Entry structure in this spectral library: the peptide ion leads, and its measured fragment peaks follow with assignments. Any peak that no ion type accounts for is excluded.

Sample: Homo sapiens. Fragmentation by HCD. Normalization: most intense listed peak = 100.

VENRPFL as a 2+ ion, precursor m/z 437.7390
112.087=1 <R-17 immonium>
120.080=3 <F immonium>
132.101=6 <y1>
201.122=54 <a2>
217.132=8 <internal-PF-28>
229.116=17 <b2>
245.126=8 <internal-PF>
250.133=2 <b4^2>
271.149=18 <internal-NR>
279.168=3 <y2>
298.657=1 <b5^2>
372.193=1 <b6^2>
376.220=11 <y3>
382.180=4 <internal-ENR-18>
400.191=8 <internal-ENR>
471.266=2 <a4>
499.259=8 <b4>
515.270=3 <internal-NRPF>
532.320=6 <y4>
629.336=10 <y5-17>
646.362=100 <y5>
715.383=7 <a6>
743.378=6 <b6>
757.394=11 <y6-18>
775.403=51 <y6>
P(correct): 0.99